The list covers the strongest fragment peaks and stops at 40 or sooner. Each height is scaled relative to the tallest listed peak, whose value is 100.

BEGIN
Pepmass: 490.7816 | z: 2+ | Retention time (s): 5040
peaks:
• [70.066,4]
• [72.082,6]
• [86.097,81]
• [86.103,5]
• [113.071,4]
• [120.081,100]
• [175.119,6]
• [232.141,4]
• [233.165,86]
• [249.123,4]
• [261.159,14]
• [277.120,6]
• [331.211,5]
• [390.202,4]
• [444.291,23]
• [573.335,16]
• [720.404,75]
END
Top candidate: FIFELVGR
Match confidence: confident, 99%
Close rivals: none close
Theoretical neutral mass: 979.5491 Da
Explained intensity: 97%
Bonds covered: 6 of 7
Residues the ladder does not order: F1-I2
Peak assignments: y1 175.12; y2 232.14; y3 331.21; y4 444.29; y5 573.34; y6 720.40; b2 261.16; a2 233.17; internal-FE-CO 249.12; internal-FE 277.12; internal-IFE 390.20; Imm-V 72.08; Imm-L/I 86.10; Imm-F 120.08

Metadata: The sample comes from Microbacterium sp. The digesting enzyme was trypsin. Measurements were performed with Q Exactive HF as the instrument.